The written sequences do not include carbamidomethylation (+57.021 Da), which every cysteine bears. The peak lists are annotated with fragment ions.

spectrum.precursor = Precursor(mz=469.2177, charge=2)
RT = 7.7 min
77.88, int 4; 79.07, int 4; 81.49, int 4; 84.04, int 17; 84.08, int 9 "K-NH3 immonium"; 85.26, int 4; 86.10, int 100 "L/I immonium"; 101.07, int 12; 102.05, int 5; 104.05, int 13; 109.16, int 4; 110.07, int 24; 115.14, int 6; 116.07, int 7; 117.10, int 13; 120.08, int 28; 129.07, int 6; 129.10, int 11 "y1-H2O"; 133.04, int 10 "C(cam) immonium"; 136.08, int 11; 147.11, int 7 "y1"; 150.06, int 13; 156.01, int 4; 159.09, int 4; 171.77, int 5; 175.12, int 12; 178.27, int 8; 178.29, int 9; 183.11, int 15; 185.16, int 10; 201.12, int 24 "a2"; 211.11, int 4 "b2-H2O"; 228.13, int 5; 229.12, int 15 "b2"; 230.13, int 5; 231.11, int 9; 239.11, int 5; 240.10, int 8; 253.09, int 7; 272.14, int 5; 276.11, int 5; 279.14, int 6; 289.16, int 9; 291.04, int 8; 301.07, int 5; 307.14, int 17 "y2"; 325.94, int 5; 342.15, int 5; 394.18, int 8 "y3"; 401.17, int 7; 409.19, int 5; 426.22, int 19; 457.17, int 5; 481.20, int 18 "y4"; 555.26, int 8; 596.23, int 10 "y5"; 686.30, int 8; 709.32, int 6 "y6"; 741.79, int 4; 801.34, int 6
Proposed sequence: LDLDSSCK
Posterior probability: 0.99
PTMs: only the fixed ones
Elemental formula: C37H64N10O16S
Theoretical neutral mass: 936.4222 Da
Mass error: -1.5 ppm
Matched intensity: 38%
Cleavages seen: 6 of 7
Species: Homo sapiens
Neutral mass: 936.421 Da
Order not shown by the fragments: L1-D2

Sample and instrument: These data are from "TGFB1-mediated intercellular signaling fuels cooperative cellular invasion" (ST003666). Taxonomy: Homo sapiens. Conditioned media from leader and follower cultures; label-free LC-MS/MS proteomics on Orbitrap Fusion Lumos, searched against human UniProtKB/Swiss-Prot. Sample details: material: conditioned medium; strain: leader subpopulation. Protease for the digest: trypsin. Instrument and fragmentation method: Thermo Orbitrap Fusion Lumos Tribrid, HCD.